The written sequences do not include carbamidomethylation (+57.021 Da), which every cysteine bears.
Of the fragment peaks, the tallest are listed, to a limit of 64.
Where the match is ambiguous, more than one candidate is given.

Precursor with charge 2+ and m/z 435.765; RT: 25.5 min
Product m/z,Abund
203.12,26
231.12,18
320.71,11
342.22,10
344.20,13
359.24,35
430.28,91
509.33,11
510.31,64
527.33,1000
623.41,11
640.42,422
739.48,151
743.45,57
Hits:
1. MVIPAALR (confident, 99%)
Mods: none; Calculated mass: 869.5157 Da; Intensity explained: 96%; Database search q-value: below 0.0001; Protein: Ribosomal protein L13 (AM587_10011751, W2JUG3); Protein's organism: Phytophthora nicotianae; Precursor neutral mass: 869.515 Da
Peaks accounted for: [(203.12, "a2"), (231.12, "b2"), (320.71, "y6 2+"), (342.22, "y3-NH3"), (344.20, "b3"), (359.24, "y3"), (430.28, "y4"), (510.31, "y5-NH3"), (527.33, "y5"), (640.42, "y6"), (739.48, "y7")]

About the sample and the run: Origin (species): Phytophthora nicotianae. Recorded for this sample: material: zoospore flagella membrane fraction; time: zoospore stage; medium: V8 liquid medium, then 2% water agar for 7 days, zoospores released in water; extract: membrane-enriched (Mem-PER), SDS-PAGE gel band in-gel tryptic digest. Protease used: trypsin. Spectra from timsTOF Pro.